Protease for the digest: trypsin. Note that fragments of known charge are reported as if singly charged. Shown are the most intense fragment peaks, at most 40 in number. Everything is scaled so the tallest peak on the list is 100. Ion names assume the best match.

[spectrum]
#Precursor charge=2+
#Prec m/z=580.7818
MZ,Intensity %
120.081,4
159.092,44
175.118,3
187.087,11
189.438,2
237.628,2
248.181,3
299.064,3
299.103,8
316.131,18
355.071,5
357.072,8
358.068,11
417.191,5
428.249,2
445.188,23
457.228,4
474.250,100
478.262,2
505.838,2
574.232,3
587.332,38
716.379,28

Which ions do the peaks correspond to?
* 175.118 = y1 +R
* 474.250 = y4 +PMA
* 237.628 = y4²⁺
* 587.332 = y5 +L
* 716.379 = y6 +E
* 445.188 = b3 +(-17.03)-QFW
* 574.232 = b4 +E
* 457.228 = y4-NH3
* 417.191 = a3
* 316.131 = int. WE
* 120.081 = Imm-F
* 159.092 = Imm-W

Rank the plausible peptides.
(-17.03)-QFWELPMAR
Confidence in the match: confident

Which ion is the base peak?
m/z 474.250, ion y4, the last 4 residues (PMAR), charge 1+.

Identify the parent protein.
mRNA-capping enzyme (LOC118281851, A0A2H1VYM1, Spodoptera frugiperda), residues 419 to 427 (other genes whose proteins hold it: 1).

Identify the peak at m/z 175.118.
The ion y1 accounts for m/z 175.118: the last residue (R), charge 1+.